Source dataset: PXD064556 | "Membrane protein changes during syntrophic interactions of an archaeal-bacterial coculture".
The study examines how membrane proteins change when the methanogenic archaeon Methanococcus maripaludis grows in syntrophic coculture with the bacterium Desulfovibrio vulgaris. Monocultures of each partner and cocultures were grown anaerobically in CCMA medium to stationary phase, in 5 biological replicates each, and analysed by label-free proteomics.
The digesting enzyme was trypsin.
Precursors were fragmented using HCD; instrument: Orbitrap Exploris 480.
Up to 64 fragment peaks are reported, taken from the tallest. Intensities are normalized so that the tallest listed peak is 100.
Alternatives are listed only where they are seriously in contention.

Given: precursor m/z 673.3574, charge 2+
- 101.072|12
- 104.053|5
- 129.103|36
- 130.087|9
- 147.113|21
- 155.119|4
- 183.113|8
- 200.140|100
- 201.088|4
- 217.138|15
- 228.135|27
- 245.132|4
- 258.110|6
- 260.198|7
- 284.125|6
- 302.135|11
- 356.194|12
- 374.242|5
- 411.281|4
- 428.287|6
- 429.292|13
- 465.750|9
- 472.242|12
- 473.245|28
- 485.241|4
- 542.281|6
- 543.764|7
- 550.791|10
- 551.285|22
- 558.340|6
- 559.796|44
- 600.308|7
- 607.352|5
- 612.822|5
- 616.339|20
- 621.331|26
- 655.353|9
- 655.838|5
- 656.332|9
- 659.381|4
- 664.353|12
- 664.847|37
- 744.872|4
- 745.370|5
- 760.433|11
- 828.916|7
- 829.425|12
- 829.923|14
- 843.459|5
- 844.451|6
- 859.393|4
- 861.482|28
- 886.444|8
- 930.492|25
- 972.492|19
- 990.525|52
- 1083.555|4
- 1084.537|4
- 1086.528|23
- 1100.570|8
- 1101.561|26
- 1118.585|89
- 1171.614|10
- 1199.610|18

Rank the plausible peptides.
NIQETTRENLK (confidence 0.90)

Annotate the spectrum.
immonium Q 101.072
y1-H2O 129.103
y1-NH3 130.087
y1 147.113
a2 200.140
b2 228.135
QE internal 258.110
y2 260.198
b3 356.194
y3 374.242
IQET internal 472.242
b4 485.241
b9^2 543.764
y9-H2O^2 550.791
y9-NH3^2 551.285
y9^2 559.796
b10^2 600.308
y10^2 616.339
y5 659.381
parent-H2O^2 664.353
parent-NH3^2 664.847
y6 760.433
y7-NH3 844.451
y7 861.482
y8 990.525
b9 1086.528
y9-H2O 1100.570
y9-NH3 1101.561
y9 1118.585
a10 1171.614
b10 1199.610

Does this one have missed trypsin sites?
1 altogether: after R7.

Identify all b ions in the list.
b2, b3, b4, b9 and b10.

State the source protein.
Methyl-accepting chemotaxis protein (DVU_1884, Q72AV6, Nitratidesulfovibrio vulgaris), residues 692 to 702.

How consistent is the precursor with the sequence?
Error +0.4 ppm vs. calculated m/z 673.3571.